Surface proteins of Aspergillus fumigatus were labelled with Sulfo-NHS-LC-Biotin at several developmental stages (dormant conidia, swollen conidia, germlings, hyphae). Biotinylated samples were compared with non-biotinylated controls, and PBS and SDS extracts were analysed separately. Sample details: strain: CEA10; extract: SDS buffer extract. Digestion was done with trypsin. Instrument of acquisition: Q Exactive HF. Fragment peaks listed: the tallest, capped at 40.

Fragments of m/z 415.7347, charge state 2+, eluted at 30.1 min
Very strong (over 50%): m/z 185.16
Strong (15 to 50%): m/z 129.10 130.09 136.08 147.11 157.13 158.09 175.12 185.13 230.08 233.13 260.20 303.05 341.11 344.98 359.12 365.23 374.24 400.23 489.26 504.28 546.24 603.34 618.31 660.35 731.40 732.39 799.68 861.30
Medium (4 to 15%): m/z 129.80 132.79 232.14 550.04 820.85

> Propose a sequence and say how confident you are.
VLEDNLK (0.99)

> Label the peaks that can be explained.
y1-H2O+ 129.10
y1-NH3+ 130.09
y1+ 147.11
a2+ 185.16
y2+ 260.20
internal EDN-H2O 341.11
internal EDN 359.12
y3+ 374.24
y4+ 489.26
y5+ 618.31
y6+ 731.40

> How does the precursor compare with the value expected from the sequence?
That is an error of +0.4 ppm, since the calculated m/z is 415.7345.